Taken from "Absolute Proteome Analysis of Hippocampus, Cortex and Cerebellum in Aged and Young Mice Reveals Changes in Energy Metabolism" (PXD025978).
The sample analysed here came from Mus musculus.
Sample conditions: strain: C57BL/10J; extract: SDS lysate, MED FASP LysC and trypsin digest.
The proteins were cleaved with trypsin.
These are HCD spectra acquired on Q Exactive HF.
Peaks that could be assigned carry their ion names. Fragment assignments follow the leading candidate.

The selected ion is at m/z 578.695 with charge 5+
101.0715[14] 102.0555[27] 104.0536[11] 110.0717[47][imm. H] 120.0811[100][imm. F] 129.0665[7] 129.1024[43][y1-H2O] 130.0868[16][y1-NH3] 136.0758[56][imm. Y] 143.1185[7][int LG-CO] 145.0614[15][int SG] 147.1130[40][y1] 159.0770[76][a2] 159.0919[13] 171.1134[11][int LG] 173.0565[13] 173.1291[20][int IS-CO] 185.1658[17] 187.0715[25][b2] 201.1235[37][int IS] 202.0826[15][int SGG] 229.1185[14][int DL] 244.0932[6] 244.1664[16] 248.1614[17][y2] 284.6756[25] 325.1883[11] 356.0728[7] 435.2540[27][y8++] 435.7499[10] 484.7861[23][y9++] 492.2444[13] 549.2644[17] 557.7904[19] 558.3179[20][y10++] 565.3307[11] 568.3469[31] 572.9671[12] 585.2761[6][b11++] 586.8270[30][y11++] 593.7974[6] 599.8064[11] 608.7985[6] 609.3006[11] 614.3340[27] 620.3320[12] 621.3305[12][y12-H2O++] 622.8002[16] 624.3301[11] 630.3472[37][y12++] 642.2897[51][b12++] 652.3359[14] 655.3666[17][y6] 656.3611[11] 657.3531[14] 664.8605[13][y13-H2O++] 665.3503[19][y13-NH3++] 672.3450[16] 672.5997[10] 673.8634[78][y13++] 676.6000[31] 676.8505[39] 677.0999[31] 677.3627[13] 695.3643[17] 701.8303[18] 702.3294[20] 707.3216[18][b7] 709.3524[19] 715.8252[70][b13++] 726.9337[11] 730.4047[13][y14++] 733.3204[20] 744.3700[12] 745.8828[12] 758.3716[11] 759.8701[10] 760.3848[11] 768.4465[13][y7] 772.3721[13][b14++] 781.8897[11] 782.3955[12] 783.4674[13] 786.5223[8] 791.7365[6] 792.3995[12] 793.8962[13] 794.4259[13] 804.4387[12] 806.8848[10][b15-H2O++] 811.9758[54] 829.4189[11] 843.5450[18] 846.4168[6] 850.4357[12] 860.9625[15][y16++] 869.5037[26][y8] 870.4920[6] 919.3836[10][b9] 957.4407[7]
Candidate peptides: {"DAYRSGGPDLHNFISSGFVTLGRGHTK": 0.99}
Backbone bonds with an ion: 16 of 26; Protein match: Isoform 2 of Protein shisa-6 (Shisa6, Q3UH99-2); Residues: 278-304; Species: Mus musculus; Measured neutral mass: 2888.439 Da; Residues whose order the peaks leave open: D1-A2, Y3-G7, P8-D9, L10-H11, G22-H25